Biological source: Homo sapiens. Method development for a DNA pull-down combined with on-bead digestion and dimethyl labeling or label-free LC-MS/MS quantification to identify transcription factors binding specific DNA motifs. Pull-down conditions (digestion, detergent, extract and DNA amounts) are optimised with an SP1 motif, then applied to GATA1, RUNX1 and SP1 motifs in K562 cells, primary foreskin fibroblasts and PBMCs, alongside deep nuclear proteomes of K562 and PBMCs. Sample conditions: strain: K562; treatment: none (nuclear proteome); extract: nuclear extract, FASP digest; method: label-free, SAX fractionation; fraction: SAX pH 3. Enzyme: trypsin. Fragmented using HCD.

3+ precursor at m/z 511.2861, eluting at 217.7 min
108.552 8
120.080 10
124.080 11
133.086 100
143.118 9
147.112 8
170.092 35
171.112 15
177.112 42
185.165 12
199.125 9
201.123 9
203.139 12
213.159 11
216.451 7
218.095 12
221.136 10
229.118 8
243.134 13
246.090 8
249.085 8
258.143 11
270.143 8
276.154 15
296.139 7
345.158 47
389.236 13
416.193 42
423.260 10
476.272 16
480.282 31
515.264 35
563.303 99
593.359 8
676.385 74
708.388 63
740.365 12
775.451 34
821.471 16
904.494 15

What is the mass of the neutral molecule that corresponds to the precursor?
Applying (m/z − 1.00728) × 3 yields 1530.836 Da.

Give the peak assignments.
147.112 y1 +K, 276.154 y2 +E, 389.236 y3 +L, 476.272 y4 +S, 563.303 y5 +S, 676.385 y6 +I, 775.451 y7 +V, 904.494 y8 +E, 246.090 b2 +NM, 345.158 b3 +V, 416.193 b4 +A, 515.264 b5 +V, 258.143 y2-H2O, 740.365 b7-NH3, 218.095 a2, 143.118 VA-CO internal, 171.112 VA internal, 185.165 VL-CO internal, 201.123 IS internal, 213.159 VL internal, 229.118 EV internal, 243.134 LE internal

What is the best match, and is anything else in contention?
  NMVAVLEVISSLEK	99%

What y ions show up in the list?
y1, y2, y3, y4, y5, y6, y7 and y8.

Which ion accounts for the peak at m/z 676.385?
Ion y6 is the peak at m/z 676.385: the last 6 residues (ISSLEK), charge 1+.